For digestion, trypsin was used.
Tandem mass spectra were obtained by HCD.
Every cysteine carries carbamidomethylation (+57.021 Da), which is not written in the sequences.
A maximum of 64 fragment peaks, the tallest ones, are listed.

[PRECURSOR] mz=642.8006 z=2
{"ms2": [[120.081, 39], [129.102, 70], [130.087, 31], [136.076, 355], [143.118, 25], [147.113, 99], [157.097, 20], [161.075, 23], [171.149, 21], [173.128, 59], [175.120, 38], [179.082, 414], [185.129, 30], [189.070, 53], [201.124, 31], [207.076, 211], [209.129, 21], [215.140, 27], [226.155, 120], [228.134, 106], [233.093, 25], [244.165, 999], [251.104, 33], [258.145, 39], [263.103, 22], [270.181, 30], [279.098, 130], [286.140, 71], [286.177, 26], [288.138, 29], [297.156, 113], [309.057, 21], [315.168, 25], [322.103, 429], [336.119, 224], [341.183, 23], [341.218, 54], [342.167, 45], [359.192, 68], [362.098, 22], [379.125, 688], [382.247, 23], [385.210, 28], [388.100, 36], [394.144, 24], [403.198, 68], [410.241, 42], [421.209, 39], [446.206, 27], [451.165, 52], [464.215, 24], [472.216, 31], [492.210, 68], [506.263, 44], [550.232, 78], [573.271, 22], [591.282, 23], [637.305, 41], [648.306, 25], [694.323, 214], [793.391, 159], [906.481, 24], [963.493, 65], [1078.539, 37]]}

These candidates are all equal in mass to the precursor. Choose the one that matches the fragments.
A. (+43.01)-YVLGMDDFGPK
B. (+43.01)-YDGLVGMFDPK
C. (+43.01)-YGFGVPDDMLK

B, i.e. (+43.01)-YDGLVGMFDPK. The counts of b and y ions that match are 4 for A, 15 for B and 4 for C.

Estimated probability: 99%
Explained peaks: y2 at 244.165; b3 at 379.125; b2 at 322.103; a1 at 179.082; imm(Y) at 136.076; y6 at 694.323; b1 at 207.076; y7 at 793.391; y2-H2O at 226.155; y1 at 147.113; DGL internal at 286.140; y1-H2O at 129.102; b4 at 492.210; y3 at 359.192; y9 at 963.493; GM internal at 189.070; GMFD internal at 451.165; y3-NH3 at 342.167; y4 at 506.263; y5 at 637.305; imm(F) at 120.081; y1-NH3 at 130.087; GLV internal at 270.181; VGM internal at 288.138; DGLV internal at 385.210; b6 at 648.306; MFD internal at 394.144; a4 at 464.215; y8 at 906.481; b5 at 591.282; GM-CO internal at 161.075; y3-H2O at 341.183; b5-H2O at 573.271; FD internal at 263.103; VG internal at 157.097